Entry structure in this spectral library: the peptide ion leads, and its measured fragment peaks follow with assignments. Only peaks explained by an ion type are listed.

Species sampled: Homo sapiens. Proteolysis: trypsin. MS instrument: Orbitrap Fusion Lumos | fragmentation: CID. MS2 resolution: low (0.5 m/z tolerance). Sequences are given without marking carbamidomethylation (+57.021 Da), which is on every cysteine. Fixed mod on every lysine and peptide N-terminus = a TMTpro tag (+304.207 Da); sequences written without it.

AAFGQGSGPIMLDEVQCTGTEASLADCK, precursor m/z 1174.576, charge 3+
376.22/0.13 (b1)
447.30/0.15 (b2)
451.34/0.17 (y1)
594.37/0.17 (b3)
611.42/0.35 (y2)
726.36/0.63 (y3)
727.40/0.27 (y3 M+1)
779.46/0.42 (b5)
797.42/1.00 (y4)
798.36/0.34 (y4 M+1)
836.40/0.13 (b6)
889.47/0.11 (b15²⁺)
910.39/0.31 (y5)
911.53/0.17 (y5 M+1)
923.50/0.38 (b7)
953.62/0.10 (b16²⁺)
980.57/0.24 (b8)
997.55/0.61 (y6)
998.49/0.39 (y6 M+1)
1068.59/0.52 (y7)
1069.56/0.43 (y7 M+1)
1154.25/0.12 (b20-H2O²⁺)
1190.66/0.42 (b10)
1191.63/0.37 (b10 M+1)
1197.56/0.22 (y8)
1298.59/0.21 (y9)
1300.61/0.11 (y21²⁺)
1321.70/0.21 (b11)
1322.66/0.14 (b11 M+1)
1355.64/0.25 (y10)
1356.62/0.12 (y10 M+1)
1372.59/0.13 (y23²⁺)
1399.14/0.34 (b25²⁺)
1434.69/0.13 (b12)
1777.81/0.20 (b15)
1778.92/0.20 (b15 M+1)
1905.87/0.14 (b16)
1906.85/0.16 (b16 M+1)
Conf.: 99%

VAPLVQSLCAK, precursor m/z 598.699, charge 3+
341.76/0.10 (y3²⁺)
392.78/0.11 (b5²⁺)
398.36/0.07 (y4²⁺)
451.35/0.84 (y1)
452.31/0.11 (y1 M+1)
456.81/0.07 (b6²⁺)
491.41/0.27 (b7-H2O²⁺)
500.33/0.17 (b7²⁺)
505.82/0.05 (y6²⁺)
522.38/0.46 (y2)
523.35/0.06 (y2 M+1)
547.87/1.00 (b8-H2O²⁺)
556.91/0.46 (b8²⁺)
572.33/0.07 (b3)
592.78/0.22 (prec-H2O³⁺)
636.89/0.32 (b9²⁺)
672.62/0.53 (b10²⁺)
682.37/0.76 (y3)
683.38/0.18 (y3 M+1)
784.53/0.10 (b5)
795.43/0.06 (y4)
912.66/0.08 (b6)
Conf.: 99%

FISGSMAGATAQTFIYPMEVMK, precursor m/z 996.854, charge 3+
451.34/0.11 (y1)
582.37/0.17 (y2)
583.39/0.05 (y2 M+1)
640.82/0.08 (b11-H2O²⁺)
681.40/0.09 (y3)
755.41/0.12 (b13-H2O²⁺)
764.83/0.29 (b13²⁺)
810.57/0.05 (y4)
828.89/0.54 (b14-H2O²⁺)
837.95/0.08 (b14²⁺)
885.49/0.15 (b15-H2O²⁺)
894.44/0.43 (b15²⁺)
927.55/0.05 (b6)
967.05/0.05 (b16-H2O²⁺)
967.52/0.20 (y14²⁺)
975.98/0.26 (b16²⁺)
1038.62/1.00 (y6)
1039.58/0.58 (y6 M+1)
1126.59/0.13 (b9)
1127.57/0.09 (b9 M+1)
1201.62/0.75 (y7)
1202.64/0.64 (y7 M+1)
1298.66/0.08 (b11)
1299.69/0.05 (b11 M+1)
1314.69/0.16 (y8)
1461.80/0.05 (y9)
Conf.: 99%